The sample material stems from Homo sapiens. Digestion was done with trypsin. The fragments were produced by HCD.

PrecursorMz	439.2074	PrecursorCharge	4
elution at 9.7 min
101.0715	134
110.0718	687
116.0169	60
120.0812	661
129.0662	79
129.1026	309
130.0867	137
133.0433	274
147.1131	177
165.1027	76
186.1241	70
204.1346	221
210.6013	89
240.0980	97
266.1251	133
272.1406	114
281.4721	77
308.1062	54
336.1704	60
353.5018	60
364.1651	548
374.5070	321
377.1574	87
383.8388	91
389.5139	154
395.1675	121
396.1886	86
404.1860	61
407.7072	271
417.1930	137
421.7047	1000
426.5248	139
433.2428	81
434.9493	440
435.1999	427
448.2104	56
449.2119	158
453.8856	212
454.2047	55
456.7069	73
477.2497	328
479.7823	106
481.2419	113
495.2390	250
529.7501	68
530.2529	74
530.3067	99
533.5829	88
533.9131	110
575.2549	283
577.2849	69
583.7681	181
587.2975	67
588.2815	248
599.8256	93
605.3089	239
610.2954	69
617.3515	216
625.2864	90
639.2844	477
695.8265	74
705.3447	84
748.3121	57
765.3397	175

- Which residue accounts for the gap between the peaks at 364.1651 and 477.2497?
  Peak-to-peak difference 113.0846; matches leucine or isoleucine (L/I), residue mass 113.0841.

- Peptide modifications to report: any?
  Yes, specifically carbamidomethylation on C9 and carbamidomethylation on C12.

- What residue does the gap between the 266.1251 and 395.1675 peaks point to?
  The gap amounts to 129.0424; the matching residue is glutamate (E) at residue mass 129.0426.

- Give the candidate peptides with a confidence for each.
  1) HQEGRPHFC[Carbamidomethyl]QIC[Carbamidomethyl]GK, 99%

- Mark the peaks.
  b7 2+ 421.7047, Imm-H 110.0718, Imm-F 120.0812, y3 364.1651, b10 2+ 639.2844, prec-NH3 4+ 434.9493, prec-NH3 4+ 13C 435.1999, y4 477.2497, y1-H2O 129.1026, b9 2+ 575.2549, Imm-C(cam) 133.0433, b8 2+ 495.2390, y5-NH3 588.2815, y5 605.3089, y2 204.1346, y11 3+ 453.8856, y1 147.1131, y6 765.3397, b10 3+ 426.5248, y1-NH3 130.0867, Imm-Q 101.0715, b2 266.1251, b3 395.1675, b9 3+ 383.8388, b3-H2O 377.1574, b6 705.3447, b7 3+ 281.4721, b11 2+ 695.8265, y7 2+ 456.7069, y2-H2O 186.1241, y6-NH3 748.3121, int. FC[Carbamidomethyl] 308.1062

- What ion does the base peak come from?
  You are looking at b7 2+ at m/z 421.7047, which corresponds to the first 7 residues (HQEGRPH), charge 2+.